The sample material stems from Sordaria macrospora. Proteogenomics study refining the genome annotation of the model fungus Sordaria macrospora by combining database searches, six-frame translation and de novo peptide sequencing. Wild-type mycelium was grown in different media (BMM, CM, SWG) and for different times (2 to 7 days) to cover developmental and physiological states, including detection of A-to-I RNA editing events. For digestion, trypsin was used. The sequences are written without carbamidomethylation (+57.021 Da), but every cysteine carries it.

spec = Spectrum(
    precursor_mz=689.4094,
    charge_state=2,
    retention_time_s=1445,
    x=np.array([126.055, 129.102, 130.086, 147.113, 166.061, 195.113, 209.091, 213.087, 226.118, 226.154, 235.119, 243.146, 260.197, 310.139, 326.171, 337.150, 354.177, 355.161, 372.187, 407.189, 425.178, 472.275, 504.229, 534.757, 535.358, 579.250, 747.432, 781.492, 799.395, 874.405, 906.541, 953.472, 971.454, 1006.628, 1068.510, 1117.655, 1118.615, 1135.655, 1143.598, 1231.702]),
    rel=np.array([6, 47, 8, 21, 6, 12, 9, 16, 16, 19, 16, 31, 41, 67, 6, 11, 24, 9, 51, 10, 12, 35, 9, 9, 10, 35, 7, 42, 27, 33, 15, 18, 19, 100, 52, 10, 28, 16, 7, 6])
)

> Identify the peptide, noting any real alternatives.
NKEPKPVLPDLK
ID confidence: firm
Lower-ranked matches: nothing close

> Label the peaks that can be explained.
129.102: y1-H2O, 130.086: y1-NH3, 147.113: y1, 213.087: int(PD), 226.118: b2-NH3, 226.154: int(PK), 243.146: b2, 260.197: y2, 326.171: int(LPD), 354.177: b3-H2O, 355.161: b3-NH3, 372.187: b3, 472.275: y4, 535.358: int(PKPVL), 906.541: b8, 1006.628: y9, 1117.655: y10-H2O, 1118.615: b10, 1231.702: b11